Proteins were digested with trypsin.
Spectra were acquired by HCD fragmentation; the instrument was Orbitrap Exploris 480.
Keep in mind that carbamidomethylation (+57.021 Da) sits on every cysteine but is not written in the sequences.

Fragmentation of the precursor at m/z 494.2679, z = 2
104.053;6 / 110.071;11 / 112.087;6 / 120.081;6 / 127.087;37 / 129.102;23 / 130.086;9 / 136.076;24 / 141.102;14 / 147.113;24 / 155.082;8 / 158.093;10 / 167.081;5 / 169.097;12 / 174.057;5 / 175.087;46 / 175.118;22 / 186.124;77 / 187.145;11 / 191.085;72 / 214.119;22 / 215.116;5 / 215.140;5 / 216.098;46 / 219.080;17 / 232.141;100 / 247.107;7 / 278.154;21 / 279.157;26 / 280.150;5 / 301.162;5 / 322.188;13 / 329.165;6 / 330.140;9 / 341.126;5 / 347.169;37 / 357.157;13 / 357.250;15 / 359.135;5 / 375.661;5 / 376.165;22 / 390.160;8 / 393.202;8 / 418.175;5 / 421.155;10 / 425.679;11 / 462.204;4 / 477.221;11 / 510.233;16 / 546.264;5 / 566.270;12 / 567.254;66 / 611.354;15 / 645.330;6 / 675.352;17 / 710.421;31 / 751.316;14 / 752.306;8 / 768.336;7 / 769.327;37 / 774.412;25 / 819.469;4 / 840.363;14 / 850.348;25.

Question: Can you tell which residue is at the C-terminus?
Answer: Lysine, K.

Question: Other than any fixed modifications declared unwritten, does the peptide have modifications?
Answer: Yes. Present: oxidation on M6.

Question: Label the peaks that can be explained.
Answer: 104.05 -> imm M | 129.10 -> y1-H2O | 130.09 -> y1-NH3 | 147.11 -> y1 | 186.12 -> a2 | 214.12 -> b2 | 357.25 -> y3 | 611.35 -> y6-CH4SO | 675.35 -> y6 | 710.42 -> y7-CH4SO | 774.41 -> y7

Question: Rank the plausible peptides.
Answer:
1) NVVGNM[Oxidation]PLK, 99%

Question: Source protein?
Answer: Ketoreductase domain-containing protein (101736202, A0A8R1WN93), residues 208 to 216.

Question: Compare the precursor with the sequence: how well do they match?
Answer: A theoretical m/z of 494.2682 puts the error at -0.7 ppm.

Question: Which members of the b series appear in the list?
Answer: b2.